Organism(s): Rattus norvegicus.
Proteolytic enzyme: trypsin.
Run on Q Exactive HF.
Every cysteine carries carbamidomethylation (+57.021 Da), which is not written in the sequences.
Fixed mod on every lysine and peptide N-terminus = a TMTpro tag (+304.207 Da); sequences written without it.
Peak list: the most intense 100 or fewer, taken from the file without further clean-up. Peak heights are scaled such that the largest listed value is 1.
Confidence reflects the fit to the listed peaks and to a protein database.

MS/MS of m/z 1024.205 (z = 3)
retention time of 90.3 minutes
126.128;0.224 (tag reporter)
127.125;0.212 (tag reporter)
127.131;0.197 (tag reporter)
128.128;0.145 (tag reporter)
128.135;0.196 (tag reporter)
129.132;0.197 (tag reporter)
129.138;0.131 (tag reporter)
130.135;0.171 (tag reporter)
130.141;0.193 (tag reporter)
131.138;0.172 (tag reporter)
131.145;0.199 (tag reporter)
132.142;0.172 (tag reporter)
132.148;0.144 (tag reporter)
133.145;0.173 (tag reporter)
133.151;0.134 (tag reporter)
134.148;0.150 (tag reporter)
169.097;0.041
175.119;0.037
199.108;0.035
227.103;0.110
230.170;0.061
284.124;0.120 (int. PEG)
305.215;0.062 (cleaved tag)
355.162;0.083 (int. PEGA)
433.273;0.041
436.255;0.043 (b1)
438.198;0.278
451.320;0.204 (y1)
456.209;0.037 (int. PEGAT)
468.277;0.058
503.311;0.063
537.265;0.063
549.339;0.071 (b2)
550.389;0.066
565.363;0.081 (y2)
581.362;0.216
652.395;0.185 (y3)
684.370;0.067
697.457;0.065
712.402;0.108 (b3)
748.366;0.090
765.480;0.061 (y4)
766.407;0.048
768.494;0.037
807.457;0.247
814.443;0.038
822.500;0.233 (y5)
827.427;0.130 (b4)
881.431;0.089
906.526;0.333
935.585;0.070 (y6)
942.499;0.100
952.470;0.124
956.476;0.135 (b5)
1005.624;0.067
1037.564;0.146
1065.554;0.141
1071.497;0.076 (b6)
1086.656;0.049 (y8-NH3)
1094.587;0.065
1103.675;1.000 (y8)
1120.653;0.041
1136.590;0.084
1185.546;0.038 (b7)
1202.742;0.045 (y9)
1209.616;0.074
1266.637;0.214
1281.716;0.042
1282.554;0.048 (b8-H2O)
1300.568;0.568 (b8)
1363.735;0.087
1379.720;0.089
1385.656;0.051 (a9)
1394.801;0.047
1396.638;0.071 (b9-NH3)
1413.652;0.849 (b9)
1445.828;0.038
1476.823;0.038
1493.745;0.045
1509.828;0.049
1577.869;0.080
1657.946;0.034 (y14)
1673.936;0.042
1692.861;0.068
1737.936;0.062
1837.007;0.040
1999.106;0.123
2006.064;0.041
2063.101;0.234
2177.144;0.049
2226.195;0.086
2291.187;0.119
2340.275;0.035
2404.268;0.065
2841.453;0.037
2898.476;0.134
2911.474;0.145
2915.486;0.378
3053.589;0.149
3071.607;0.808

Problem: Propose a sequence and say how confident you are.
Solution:
1. MLYDEDNDLPEGATVPALGLSNK, probability 0.99

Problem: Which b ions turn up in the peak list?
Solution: b1, b2, b3, b4, b5, b6, b7, b8 and b9.

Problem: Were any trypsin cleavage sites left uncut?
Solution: No missed cleavages.